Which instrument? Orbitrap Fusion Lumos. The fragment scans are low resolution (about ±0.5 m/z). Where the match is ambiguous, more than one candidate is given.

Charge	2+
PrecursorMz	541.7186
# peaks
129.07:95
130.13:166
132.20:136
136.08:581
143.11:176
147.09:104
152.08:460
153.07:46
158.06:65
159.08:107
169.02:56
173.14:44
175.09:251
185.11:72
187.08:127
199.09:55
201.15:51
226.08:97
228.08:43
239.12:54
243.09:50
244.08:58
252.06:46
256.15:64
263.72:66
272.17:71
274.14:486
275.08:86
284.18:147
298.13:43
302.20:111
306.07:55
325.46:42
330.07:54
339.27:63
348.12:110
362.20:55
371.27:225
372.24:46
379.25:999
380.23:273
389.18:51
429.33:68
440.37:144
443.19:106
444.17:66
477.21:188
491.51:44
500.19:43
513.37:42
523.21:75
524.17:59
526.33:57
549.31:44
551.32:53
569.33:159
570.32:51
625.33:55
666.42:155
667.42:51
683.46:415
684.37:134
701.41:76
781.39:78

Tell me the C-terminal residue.
Arginine (R).

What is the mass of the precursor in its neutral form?
1081.423 Da, calculated as (m/z − 1.00728) × 2.

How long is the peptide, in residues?
Its length is 8 residues.

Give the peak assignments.
158.06 y(1)-NH3, 159.08 immonium W, 175.09 y(1), 256.15 y(2)-H2O, 274.14 y(2) or a(2), 284.18 b(2)-H2O, 302.20 b(2), 371.27 y(3), 372.24 y(3) 13C, 440.37 y(4)-H3PO4, 569.33 y(5)-H3PO4, 570.32 y(5)-H3PO4 13C, 683.46 y(6)-H3PO4, 684.37 y(6)-H3PO4 13C

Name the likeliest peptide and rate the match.
1. DWNES[Phospho]PVR (confidence 0.99)

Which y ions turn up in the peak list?
y1 and y3.

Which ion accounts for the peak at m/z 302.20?
For m/z 302.20, the assignment is b(2): the first 2 residues (DW), charge 1+.

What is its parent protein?
Unconventional myosin-IXa (Myo9a, Q8C170), residues 1946 to 1953.

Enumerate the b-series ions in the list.
b2.